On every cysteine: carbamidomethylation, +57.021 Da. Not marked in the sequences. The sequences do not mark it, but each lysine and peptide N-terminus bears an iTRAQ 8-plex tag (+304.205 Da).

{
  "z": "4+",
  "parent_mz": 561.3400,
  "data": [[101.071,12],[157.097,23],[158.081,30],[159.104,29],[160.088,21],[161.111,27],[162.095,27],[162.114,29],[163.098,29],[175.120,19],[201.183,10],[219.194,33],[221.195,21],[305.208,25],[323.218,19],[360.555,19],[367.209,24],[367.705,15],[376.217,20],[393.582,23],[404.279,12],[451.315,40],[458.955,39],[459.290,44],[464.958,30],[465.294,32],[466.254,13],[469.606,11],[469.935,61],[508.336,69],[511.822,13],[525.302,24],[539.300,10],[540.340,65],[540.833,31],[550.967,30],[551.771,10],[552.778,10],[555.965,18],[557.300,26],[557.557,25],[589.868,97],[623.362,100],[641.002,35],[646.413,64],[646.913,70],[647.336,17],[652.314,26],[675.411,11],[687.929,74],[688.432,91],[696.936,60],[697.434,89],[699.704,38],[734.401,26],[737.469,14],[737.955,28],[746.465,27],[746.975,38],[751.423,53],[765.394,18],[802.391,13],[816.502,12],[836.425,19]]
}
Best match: VGKEGVITVQDGK
Est. probability: 99%
Modified residues: only the fixed ones; Formula: C78[13C]21H172N25[15N]3O29; Calculated monoisotopic mass: 2241.3461 Da; Precursor error: -6.8 ppm; Precursor neutral mass: 2241.331 Da
Labelled peaks:
| m/z | ion |
|---|---|
| 451.315 | y1 |
| 508.336 | y2 |
| 623.362 | y3 |
| 751.423 | y4 |
| 376.217 | y4(2+) |
| 404.279 | b1 |
| 511.822 | b4(2+) |
| 540.340 | b5(2+) |
| 589.868 | b6(2+) |
| 646.413 | b7(2+) |
| 696.936 | b8(2+) |
| 746.465 | b9(2+) |
| 734.401 | y4-NH3 |
| 367.209 | y4-H2O(2+) |
| 367.705 | y4-NH3(2+) |
| 687.929 | b8-H2O(2+) |
| 688.432 | b8-NH3(2+) |
| 737.469 | b9-H2O(2+) |
| 737.955 | b9-NH3(2+) |
| 157.097 | internal GV |
| 101.071 | imm Q |
| 646.913 | b7(2+) 13C |
| 697.434 | b8(2+) 13C |

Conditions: Sampled organism(s): Phaeodactylum tricornutum. Sample conditions: material: cells. The peptides result from digestion with trypsin. Recorded on LTQ Orbitrap Velos.